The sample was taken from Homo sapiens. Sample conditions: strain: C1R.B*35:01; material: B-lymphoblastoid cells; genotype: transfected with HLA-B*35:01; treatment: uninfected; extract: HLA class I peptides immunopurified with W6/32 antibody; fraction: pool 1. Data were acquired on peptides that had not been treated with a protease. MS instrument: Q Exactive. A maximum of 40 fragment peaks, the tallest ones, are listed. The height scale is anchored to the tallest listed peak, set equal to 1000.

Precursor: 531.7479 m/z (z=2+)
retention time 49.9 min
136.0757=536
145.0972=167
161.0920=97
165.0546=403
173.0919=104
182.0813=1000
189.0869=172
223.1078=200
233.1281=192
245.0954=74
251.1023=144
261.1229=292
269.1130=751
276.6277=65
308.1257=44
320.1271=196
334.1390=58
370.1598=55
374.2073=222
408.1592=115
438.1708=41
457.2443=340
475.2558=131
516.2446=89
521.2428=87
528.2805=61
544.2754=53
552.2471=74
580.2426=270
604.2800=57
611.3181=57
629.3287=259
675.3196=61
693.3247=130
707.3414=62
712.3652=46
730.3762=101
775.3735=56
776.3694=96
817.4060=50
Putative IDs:
  TAM(ox)PYLTSY	very strong
PTMs: oxidation on M3
Monoisotopic mass: 1061.4739 Da
Error: +6.9 ppm
Cleavages seen: 6 of 8
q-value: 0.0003
Neutral mass: 1061.481 Da
Order taken from the database: T1-A2, P4-Y5
Annotation: {"182.08": "y1", "269.11": "y2", "370.16": "y3", "173.09": "b2", "320.13": "b3", "580.24": "b5", "693.32": "b6", "251.10": "y2-H2O", "516.24": "b5-CH4SO", "629.33": "b6-CH4SO", "675.32": "b6-H2O", "730.38": "b7-CH4SO", "776.37": "b7-H2O", "817.41": "b8-CH4SO", "145.10": "a2", "552.25": "a5", "161.09": "int TS-CO", "189.09": "int TS", "233.13": "int PY-CO", "245.10": "int M(ox)P", "261.12": "int PY", "374.21": "int PYL", "408.16": "int M(ox)PY", "475.26": "int PYLT", "521.24": "int M(ox)PYL", "136.08": "imm(Y)"}